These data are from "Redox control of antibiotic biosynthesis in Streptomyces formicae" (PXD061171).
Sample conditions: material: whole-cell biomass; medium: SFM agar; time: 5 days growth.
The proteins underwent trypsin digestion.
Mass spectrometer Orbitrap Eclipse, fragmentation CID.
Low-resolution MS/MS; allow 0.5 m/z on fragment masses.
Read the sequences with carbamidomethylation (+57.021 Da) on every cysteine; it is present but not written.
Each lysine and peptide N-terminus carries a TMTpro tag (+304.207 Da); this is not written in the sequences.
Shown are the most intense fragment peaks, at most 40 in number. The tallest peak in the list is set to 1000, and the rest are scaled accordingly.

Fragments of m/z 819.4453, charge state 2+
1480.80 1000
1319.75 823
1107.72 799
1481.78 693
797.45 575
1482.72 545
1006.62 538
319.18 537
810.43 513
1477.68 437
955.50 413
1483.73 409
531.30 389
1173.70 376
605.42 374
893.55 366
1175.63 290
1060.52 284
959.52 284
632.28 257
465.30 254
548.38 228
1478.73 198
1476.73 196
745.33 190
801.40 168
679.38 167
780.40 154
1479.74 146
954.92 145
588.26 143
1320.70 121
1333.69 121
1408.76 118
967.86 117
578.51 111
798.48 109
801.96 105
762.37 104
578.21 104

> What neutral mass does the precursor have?
Computed: 1636.876 Da. Method: (m/z − 1.00728) × 2.

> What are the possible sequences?
CLTTLLTPDSGR - very strong, 99%

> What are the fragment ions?
319.18 = y3, 465.30 = b1, 531.30 = y5, 578.21 = b2, 632.28 = y6, 679.38 = b3, 745.33 = y7, 762.37 = b4-H2O, 780.40 = b4, 810.43 = precursor-H2O²⁺, 893.55 = b5, 959.52 = y9, 1006.62 = b6, 1060.52 = y10, 1107.72 = b7, 1173.70 = y11, 1319.75 = b9, 1320.70 = b9 iso1

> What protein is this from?
ABC-type xenobiotic transporter (KY5_5100, A0A291QEY0), residues 49 to 60.

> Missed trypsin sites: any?
It has none.

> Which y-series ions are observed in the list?
y3, y5, y6, y7, y9, y10 and y11.

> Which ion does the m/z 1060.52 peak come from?
The peak at m/z 1060.52 is the ion y10, which here means the last 10 residues (TTLLTPDSGR), charge 1+.